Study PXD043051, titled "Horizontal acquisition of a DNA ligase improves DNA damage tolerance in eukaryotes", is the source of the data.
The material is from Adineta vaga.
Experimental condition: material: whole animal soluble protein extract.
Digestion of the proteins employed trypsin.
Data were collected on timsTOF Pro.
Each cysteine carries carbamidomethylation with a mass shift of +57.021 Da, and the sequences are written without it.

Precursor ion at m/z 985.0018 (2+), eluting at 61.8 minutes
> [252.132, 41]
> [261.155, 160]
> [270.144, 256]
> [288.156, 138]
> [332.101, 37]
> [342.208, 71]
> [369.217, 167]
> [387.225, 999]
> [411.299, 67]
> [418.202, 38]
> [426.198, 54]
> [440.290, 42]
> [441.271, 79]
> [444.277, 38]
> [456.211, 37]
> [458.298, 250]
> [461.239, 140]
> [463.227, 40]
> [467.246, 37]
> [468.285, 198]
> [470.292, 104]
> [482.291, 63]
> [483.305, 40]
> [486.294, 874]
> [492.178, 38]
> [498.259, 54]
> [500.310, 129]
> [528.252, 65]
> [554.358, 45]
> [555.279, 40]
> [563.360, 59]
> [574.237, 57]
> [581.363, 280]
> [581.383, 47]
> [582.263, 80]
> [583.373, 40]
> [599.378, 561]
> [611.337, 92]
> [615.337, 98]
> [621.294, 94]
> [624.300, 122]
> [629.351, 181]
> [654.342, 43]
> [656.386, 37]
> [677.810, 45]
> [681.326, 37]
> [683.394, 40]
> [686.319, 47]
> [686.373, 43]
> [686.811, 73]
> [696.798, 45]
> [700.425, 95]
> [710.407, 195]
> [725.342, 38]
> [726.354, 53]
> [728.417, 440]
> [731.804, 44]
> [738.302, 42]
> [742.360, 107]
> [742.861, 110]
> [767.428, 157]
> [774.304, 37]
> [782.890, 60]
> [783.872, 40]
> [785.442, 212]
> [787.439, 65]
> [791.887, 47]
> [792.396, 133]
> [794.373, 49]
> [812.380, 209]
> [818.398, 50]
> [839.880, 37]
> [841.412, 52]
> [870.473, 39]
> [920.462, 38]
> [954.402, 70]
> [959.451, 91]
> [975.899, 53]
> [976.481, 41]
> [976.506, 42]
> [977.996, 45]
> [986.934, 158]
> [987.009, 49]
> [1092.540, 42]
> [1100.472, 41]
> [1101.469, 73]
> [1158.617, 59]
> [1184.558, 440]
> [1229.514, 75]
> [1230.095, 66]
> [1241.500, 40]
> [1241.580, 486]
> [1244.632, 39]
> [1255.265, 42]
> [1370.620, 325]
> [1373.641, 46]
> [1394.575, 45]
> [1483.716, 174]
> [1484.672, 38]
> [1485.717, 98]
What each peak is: y2 +NK (261.155), y4 +AE (461.239), y5 +Y (624.300), y6 +T (725.342), y7 +S (812.380), y8 +F (959.451), y10 +PQ (1184.558), y11 +G (1241.580), y11^2 (621.294), y12 +E (1370.620), y13 +I (1483.716), y13^2 (742.360), y14^2 +V (791.887), y15^2 +V (841.412), b3 +STV (288.156), b4 +V (387.225), b5 +V (486.294), b6 +I (599.378), b7 +E (728.417), b8 +G (785.442), b12 (1244.632), y7-18 (794.373), y14-18^2 (782.890), b3-18 (270.144), b4-18 (369.217), b5-18 (468.285), b6-18 (581.363), b7-18 (710.407), b8-18 (767.428), a5 (458.298), a7 (700.425), precursor-17^2 (976.481), int VVVI (411.299), int VVIE (441.271), y13^2 iso1 (742.861)
Possible sequences:
#1 STVVVIEGPQFSTYAENK - 99%
Calculated mass: 1967.9840 Da | Error: +2.6 ppm | Backbone bonds with an ion: 12 of 17 | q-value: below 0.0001 | Source protein: Purine nucleoside phosphorylase (BJG266_LOCUS37336, A0A818LVY3) | Measured neutral mass: 1967.989 Da | Residues whose order the peaks leave open: S1-V3, P9-Q10, A15-E16, N17-K18